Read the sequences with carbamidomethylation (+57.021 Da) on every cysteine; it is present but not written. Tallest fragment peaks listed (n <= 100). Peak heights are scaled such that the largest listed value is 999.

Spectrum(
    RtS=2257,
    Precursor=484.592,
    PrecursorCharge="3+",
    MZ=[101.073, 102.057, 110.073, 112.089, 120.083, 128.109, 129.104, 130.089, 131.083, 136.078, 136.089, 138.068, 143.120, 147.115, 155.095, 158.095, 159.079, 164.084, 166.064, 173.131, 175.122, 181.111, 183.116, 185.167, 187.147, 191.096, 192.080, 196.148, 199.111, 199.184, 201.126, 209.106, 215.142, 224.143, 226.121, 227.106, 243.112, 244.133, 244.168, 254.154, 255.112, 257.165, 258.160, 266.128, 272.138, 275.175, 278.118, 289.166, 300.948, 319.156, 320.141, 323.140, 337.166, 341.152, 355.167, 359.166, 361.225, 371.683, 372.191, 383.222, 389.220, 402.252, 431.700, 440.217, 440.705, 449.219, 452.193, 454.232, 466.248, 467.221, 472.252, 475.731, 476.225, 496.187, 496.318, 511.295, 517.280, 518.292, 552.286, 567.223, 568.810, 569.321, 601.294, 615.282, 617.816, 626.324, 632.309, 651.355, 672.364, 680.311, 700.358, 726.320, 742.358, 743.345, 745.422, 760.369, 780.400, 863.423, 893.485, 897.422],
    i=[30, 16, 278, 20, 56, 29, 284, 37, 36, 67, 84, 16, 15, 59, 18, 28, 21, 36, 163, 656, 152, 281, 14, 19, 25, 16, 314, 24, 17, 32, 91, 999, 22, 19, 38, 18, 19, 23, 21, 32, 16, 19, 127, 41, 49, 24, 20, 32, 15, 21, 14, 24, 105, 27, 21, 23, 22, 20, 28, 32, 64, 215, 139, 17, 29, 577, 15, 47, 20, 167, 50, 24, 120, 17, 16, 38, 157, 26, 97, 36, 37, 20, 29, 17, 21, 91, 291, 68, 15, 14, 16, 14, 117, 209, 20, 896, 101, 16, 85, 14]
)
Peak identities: 147.115 (y1) | 275.175 (y2) | 389.220 (y3) | 552.286 (y4) | 651.355 (y5) | 780.400 (y6) | 893.485 (y7) | 511.295 (y8^2) | 568.810 (y9^2) | 626.324 (y10^2) | 201.126 (b2) | 672.364 (b6) | 129.104 (y1-18) | 130.089 (y1-17) | 257.165 (y2-18) | 372.191 (y3-17) | 617.816 (y10-17^2) | 183.116 (b2-18) | 173.131 (a2) | 101.073 (Q immonium) | 102.057 (E immonium) | 136.078 (Y immonium)
Call: SLDDKLEVYNQK
Confidence in the match: 99%
Also possible: nothing close
Formula: C63H102N16O23 | Calculated monoisotopic mass: 1450.7304 Da | Share of listed intensity explained: 22% | Neutral mass: 1450.754 Da | Residues the ladder does not order: S1-L2

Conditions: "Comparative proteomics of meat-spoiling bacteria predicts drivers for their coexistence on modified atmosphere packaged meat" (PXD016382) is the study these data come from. Experimental condition: material: bacterial cells; medium: meat simulation medium; time: exponential growth phase. The peptides come from proteins digested with trypsin. Instrument: Q Exactive HF-X (fragmentation by HCD).